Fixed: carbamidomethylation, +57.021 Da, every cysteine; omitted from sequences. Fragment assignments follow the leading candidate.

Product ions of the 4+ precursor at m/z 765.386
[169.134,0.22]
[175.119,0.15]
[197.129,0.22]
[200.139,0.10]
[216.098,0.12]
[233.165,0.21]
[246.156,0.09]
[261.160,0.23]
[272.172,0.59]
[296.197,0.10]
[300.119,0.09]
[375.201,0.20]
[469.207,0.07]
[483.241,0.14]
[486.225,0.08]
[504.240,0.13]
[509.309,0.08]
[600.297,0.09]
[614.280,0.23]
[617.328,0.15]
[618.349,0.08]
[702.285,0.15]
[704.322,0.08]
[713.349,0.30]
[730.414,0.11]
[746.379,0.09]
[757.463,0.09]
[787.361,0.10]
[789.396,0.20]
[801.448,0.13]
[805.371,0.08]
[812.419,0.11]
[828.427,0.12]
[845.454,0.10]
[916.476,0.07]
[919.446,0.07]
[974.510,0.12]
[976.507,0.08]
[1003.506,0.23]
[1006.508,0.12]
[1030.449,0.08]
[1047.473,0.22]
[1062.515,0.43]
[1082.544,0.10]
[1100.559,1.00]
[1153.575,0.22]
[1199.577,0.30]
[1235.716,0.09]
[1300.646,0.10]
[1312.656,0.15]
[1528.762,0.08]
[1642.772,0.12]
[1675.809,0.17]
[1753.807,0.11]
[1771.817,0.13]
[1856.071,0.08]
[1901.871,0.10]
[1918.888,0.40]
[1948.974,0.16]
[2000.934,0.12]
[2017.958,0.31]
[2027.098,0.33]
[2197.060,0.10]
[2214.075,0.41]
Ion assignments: 175.119: y(1) +R | 483.241: y(4) +NHG | 614.280: y(5) +M | 713.349: y(6) +V | 812.419: y(7) +V | 1062.515: y(9) +SY | 1199.577: y(10) +H | 600.297: y(10)++ | 1312.656: y(11) +L | 1642.772: y(14) +NTD | 1771.817: y(15) +E | 1918.888: y(16) +F | 2017.958: y(17) +V | 2214.075: y(19) +PV | 261.160: b(2) +IF | 746.379: b(7) | 845.454: b(8) +V | 1753.807: y(15)-H2O | 1901.871: y(16)-NH3 | 2000.934: y(17)-NH3 | 2197.060: y(19)-NH3 | 828.427: b(8)-NH3 | 233.165: a(2) | 169.134: int(VP-CO) | 197.129: int(VP) | 216.098: int(SQ) | 296.197: int(VPV)
Leading candidate: IFVGNSQVPVVFENTDLHSYVVMNHGR, 99%
Modifications: none | Chemical formula: C137H208N38O40S | Intensity explained: 46% | Backbone bonds with an ion: 15 of 26 | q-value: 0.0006 | Observed mass: 3057.515 Da | Stretches of unproven order: I1-F2, V3-Q7, P9-V10, N14-D16, S19-Y20, N24-G26

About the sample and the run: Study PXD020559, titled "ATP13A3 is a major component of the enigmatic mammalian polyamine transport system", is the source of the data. Sample species: Cricetulus griseus. Sample conditions: strain: CHO cells; material: cells; extract: membrane fraction. Proteins were subjected to digestion with trypsin. Mass spectrometer used: Q Exactive HF. The software merged each recognised isotope cluster into one peak at charge 1.